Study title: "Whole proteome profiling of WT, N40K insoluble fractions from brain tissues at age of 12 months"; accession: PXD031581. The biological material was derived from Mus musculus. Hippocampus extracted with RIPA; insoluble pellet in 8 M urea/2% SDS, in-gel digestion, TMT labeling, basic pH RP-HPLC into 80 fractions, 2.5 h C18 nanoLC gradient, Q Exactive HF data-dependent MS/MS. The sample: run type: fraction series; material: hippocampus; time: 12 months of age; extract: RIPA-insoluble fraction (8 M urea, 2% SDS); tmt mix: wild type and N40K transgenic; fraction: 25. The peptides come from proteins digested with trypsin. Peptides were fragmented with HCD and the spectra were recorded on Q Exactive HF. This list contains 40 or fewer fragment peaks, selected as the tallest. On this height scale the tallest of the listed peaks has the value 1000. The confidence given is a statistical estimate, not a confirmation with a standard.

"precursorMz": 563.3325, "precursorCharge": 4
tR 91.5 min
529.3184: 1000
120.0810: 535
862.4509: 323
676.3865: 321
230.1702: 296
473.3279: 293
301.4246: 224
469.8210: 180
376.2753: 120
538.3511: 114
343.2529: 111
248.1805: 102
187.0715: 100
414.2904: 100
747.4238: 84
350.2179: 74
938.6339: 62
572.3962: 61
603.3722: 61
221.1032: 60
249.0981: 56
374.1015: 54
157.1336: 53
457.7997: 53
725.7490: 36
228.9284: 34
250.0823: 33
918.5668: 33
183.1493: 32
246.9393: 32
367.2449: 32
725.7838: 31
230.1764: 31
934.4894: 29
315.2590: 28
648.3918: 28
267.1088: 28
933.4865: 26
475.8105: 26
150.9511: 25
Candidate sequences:
- [TMT6plex]-LADFADALEHPLRVPK[TMT6plex]: 99%
Mods: a TMT 6/10/11-plex tag on the N-terminus and a TMT 6/10/11-plex tag on K16
Elemental formula: C98[13C]8H170N24[15N]2O27
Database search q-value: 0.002
From protein: Sodium channel protein type 8 subunit alpha (Scn8a, Q9WTU3)
Residues: 1806-1821
Peak annotations:
m/z 529.3184: b(3)
m/z 120.0810: imm(F)
m/z 862.4509: b(6)
m/z 676.3865: b(4)
m/z 230.1702: tag ion
m/z 473.3279: y(2)
m/z 469.8210: y(6)(2+)
m/z 376.2753: y(1)
m/z 538.3511: y(7)(2+)
m/z 343.2529: b(1)
m/z 187.0715: internal AD
m/z 414.2904: b(2)
m/z 747.4238: b(5)
m/z 938.6339: y(6)
m/z 572.3962: y(3)
m/z 249.0981: internal EH-H2O
m/z 367.2449: internal PLR
m/z 934.4894: b(7) isotope
m/z 315.2590: a(1)
m/z 648.3918: a(4)
m/z 267.1088: internal EH
m/z 933.4865: b(7)